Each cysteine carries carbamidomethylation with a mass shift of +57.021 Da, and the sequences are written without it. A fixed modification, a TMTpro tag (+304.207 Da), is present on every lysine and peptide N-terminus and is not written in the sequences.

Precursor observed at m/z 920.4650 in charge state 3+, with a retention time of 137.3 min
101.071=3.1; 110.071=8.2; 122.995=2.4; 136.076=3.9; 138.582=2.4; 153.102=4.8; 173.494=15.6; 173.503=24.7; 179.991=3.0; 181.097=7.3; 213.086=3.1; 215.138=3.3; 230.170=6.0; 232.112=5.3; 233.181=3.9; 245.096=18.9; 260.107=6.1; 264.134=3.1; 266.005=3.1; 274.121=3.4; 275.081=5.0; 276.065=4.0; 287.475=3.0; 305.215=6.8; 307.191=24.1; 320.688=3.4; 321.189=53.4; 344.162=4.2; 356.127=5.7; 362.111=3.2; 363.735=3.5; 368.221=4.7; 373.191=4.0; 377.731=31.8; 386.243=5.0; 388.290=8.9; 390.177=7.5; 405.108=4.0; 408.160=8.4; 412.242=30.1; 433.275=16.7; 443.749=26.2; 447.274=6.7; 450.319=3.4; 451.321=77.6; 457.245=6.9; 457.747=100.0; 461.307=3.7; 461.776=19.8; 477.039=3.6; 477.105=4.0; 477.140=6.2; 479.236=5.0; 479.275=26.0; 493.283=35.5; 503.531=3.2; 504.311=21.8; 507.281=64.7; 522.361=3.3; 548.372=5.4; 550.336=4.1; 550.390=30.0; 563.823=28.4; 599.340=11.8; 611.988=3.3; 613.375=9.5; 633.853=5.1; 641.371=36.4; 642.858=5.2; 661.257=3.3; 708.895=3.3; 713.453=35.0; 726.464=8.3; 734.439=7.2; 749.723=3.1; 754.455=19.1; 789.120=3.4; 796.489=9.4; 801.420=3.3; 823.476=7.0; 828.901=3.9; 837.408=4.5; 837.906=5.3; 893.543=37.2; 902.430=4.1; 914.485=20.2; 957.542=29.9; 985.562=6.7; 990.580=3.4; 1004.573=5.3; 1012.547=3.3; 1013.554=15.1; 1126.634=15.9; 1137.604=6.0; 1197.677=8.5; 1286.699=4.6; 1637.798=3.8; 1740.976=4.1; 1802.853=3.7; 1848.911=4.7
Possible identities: {"QAHLCVLASNCDEPM(ox)YVK": 0.99}
Formula: C106[13C]14H193N27[15N]4O36S3
Calculated mass: 2758.3738 Da
Precursor error: -0.2 ppm
Share of listed intensity explained: 69%
Bonds covered: 14 of 17
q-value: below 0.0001
Protein match: Small ribosomal subunit protein eS12 (Rps12, P63323)
Protein positions: 46-63
Species: Mus musculus
Measured neutral mass: 2758.373 Da
Marked peaks: [(451.321, "y1 +K"), (550.390, "y2 +V"), (713.453, "y3 +Y"), (957.542, "y5 +PM(ox)"), (479.275, "y5++"), (433.275, "b1 +Q"), (504.311, "b2 +A"), (641.371, "b3 +H"), (321.189, "b3++"), (754.455, "b4 +L"), (377.731, "b4++"), (914.485, "b5 +C"), (457.747, "b5++"), (1013.554, "b6 +V"), (507.281, "b6++"), (1126.634, "b7 +L"), (563.823, "b7++"), (1197.677, "b8 +A"), (599.340, "b8++"), (642.858, "b9++ +S"), (837.408, "b12++ +NCD"), (1802.853, "b13 +E"), (796.489, "y4-CH4SO"), (893.543, "y5-CH4SO"), (447.274, "y5-CH4SO++"), (633.853, "b9-H2O++"), (828.901, "b12-NH3++"), (613.375, "a3"), (726.464, "a4"), (985.562, "a6"), (232.112, "CV-CO internal"), (245.096, "PM(ox) internal"), (260.107, "CV internal"), (274.121, "LC internal"), (275.081, "NC internal"), (276.065, "CD internal"), (362.111, "SNC internal"), (373.191, "LCV internal"), (405.108, "CDE internal"), (408.160, "PM(ox)Y internal"), (477.140, "SNCD internal"), (101.071, "imm Q"), (110.071, "imm H"), (136.076, "imm Y"), (305.215, "tag ion"), (837.906, "b12++ M+1")]

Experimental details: Organism: Mus musculus. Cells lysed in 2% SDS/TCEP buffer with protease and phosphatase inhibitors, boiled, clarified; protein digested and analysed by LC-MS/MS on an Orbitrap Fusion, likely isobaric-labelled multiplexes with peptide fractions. Digest: trypsin. Mass spectrometer Orbitrap Fusion, fragmentation HCD.